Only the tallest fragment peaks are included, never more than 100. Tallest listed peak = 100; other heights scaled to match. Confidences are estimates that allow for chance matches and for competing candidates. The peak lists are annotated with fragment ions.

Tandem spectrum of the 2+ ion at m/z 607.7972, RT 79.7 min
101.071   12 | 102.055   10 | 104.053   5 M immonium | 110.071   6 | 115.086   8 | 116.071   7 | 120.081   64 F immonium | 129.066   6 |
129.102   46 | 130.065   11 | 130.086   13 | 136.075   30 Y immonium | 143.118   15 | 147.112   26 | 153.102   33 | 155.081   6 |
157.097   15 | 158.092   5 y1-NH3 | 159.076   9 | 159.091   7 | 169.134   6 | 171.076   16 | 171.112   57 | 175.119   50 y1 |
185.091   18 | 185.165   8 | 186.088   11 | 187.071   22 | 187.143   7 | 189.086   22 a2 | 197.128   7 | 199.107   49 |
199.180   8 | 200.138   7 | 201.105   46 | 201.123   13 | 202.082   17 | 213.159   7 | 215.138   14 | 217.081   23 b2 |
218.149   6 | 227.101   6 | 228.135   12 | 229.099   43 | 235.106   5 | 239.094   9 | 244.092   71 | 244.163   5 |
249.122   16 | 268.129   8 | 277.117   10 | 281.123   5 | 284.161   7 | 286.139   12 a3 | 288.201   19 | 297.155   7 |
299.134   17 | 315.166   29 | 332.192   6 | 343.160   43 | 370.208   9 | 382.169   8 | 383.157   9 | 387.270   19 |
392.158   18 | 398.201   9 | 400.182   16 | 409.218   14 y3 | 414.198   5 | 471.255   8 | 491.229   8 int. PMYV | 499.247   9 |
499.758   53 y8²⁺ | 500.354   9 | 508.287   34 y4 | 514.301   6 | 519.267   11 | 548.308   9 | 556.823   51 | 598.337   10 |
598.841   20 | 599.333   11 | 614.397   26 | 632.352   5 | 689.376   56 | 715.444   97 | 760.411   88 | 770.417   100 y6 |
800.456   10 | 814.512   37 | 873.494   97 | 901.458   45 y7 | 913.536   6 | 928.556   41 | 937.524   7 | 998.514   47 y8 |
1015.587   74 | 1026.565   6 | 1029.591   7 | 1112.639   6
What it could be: {"TDPMYVVFSR": 0.99}
PTMs: none; Chemical formula: C55H83N13O16S; Monoisotopic mass: 1213.5801 Da; Mass error: -0.2 ppm; Share of listed intensity explained: 23%; Bond coverage: 6 of 9; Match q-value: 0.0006; Protein match: Methyltransferase type 11 domain-containing protein (AXG93_1502s1280, A0A176WD37); Location: 281-290; Species: Marchantia polymorpha; Residues whose order the peaks leave open: T1-D2, Y5-V6, F8-S9

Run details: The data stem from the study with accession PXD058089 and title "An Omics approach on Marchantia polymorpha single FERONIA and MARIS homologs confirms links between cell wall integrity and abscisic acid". The sample analysed here came from Marchantia polymorpha. Experimental condition: run type: fraction series; material: thallus with rhizoids; pooled conditions: Tak-1, Tak-2, Mpfer-1, Mpmri-1; extract: strong cation exchange fractionation; fraction: SCX fraction 7. The digesting enzyme was trypsin. Peptides were fragmented with HCD and the spectra were recorded on Q Exactive Plus.